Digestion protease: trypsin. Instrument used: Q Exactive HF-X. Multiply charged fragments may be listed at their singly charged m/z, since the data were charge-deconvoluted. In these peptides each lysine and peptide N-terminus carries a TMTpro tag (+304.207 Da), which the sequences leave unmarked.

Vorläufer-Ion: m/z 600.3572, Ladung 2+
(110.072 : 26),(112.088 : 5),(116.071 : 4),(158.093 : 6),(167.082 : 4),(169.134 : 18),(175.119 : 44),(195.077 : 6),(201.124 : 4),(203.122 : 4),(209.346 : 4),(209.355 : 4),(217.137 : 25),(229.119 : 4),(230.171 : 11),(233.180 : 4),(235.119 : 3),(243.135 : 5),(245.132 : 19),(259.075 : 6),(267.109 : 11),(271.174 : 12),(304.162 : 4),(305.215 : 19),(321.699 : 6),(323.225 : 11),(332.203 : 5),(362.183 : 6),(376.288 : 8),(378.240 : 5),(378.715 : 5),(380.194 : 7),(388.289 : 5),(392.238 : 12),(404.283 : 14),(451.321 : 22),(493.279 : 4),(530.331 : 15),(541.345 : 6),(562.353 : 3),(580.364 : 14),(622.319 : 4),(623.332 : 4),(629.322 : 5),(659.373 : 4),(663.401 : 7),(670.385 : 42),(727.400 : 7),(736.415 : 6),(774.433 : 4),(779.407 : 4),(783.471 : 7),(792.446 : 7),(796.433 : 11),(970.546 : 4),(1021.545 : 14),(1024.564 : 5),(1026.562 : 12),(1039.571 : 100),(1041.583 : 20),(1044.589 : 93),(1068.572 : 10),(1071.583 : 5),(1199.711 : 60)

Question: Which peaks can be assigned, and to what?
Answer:
y1 +R	175.119
y2 +E	304.162
y4 +LI	530.331
y5 +E	659.373
y6 +H	796.433
b1 +V	404.283
b2 +H	541.345
b3 +E	670.385
b4 +L	783.471
b4++	392.238
y1-NH3	158.093
y6-NH3	779.407
a1	376.288
p	1199.711
internal HEL-H2O	362.183
internal HEL	380.194
internal HELI	493.279
imm. H	110.072
imm. R-NH3	112.088
cleaved tag	305.215

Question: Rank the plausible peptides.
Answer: VHELIER
Posterior probability: 0.99

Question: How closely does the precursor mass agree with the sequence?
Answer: The calculated m/z comes out at 600.3570, for an error of +0.3 ppm.

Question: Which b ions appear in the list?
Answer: b1, b2, b3 and b4.

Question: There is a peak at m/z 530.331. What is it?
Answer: The ion observed at m/z 530.331 is y4. It represents the last 4 residues (LIER), charge 1+.

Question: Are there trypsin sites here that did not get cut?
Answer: It has none.